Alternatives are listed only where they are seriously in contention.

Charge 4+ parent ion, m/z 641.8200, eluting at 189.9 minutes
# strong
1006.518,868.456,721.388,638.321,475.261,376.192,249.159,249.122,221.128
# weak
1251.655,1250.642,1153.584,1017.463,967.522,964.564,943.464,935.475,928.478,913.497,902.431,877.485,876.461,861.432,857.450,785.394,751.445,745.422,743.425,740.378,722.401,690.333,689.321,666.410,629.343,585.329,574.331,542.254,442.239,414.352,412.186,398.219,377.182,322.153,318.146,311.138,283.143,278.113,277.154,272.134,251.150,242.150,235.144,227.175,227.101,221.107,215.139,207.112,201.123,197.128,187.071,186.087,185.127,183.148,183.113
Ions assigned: y_3 (376.192); y_4 (475.261); y_5 (638.321); y_6 (785.394); y_8 (943.464); y_10 (1153.584); y_11 (1250.642); b_2 (249.122); b_3 (412.186); y_2-17 (272.134); a_2 (221.128); y_11 13C (1251.655)
Suggested sequence: TFYIAEQ[Deamidated]VSHHPPISAFYVSNR
Confidence in the match: likely, 75%
Close rivals: TFYIAEQVSHHPPISAFYVSNR picked at isotope +1 (long shot, 15%)
Either deamidation, or the instrument picked a heavier isotope.
Taxon: Homo sapiens

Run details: Taxon: Homo sapiens. The digest was prepared with trypsin. Ion dissociation was performed by HCD.